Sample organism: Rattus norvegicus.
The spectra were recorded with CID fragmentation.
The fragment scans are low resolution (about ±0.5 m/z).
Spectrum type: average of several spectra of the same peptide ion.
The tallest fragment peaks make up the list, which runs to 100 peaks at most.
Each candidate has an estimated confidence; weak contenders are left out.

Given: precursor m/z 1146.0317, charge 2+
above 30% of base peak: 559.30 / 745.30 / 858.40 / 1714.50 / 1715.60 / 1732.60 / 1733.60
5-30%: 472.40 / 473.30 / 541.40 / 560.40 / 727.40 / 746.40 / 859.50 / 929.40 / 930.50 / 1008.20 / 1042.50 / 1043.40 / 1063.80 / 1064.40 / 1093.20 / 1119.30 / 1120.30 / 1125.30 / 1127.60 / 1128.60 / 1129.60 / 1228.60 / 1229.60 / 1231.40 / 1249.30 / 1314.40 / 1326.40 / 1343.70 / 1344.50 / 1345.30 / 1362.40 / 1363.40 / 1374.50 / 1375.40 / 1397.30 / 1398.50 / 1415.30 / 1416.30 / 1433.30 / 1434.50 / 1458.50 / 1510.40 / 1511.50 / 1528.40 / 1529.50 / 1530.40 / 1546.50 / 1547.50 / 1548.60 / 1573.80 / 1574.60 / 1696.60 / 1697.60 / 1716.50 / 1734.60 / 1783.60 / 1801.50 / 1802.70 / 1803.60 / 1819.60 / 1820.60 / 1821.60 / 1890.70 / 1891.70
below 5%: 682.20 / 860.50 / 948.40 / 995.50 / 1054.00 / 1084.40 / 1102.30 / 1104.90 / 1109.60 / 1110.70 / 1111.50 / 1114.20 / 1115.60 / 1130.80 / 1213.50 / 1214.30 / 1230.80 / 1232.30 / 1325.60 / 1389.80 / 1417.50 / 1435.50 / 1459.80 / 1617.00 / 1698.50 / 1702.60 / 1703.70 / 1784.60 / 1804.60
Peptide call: SVDVSTEDDDGELALWSPEVK
Conf.: 0.99
Chemical formula: C98H151N23O40 | Theoretical neutral mass: 2290.0489 Da | Explained intensity: 64% | Protein: InaD-like protein (Patj, F1MAD2) | Protein positions: 666-686
Fragment annotation:
- 472.40: y4
- 559.30: y5
- 745.30: y6
- 858.40: y7
- 929.40: y8
- 1042.50: y9
- 1228.60: y11
- 1343.70: y12
- 1458.50: y13
- 1573.80: y14
- 1702.60: y15
- 1890.70: y17
- 995.50: y18^2+
- 948.40: b9
- 1249.30: b12
- 1362.40: b13
- 1433.30: b14
- 1546.50: b15
- 1732.60: b16
- 1819.60: b17
- 727.40: y6-H2O
- 1325.60: y12-H2O
- 1102.30: b11-H2O
- 1231.40: b12-H2O
- 1344.50: b13-H2O
- 1714.50: b16-H2O
- 473.30: y4 iso1
- 560.40: y5 iso1
- 746.40: y6 iso1
- 859.50: y7 iso1
- 930.50: y8 iso1
- 1043.40: y9 iso1
- 1229.60: y11 iso1
- 1232.30: b12-H2O iso1
- 1345.30: b13-H2O iso1
- 1363.40: b13 iso1
- 1434.50: b14 iso1
- 1547.50: b15 iso1
- 1703.70: y15 iso1
- 1715.60: b16-H2O iso1
- 1733.60: b16 iso1
- 1820.60: b17 iso1
- 1891.70: y17 iso1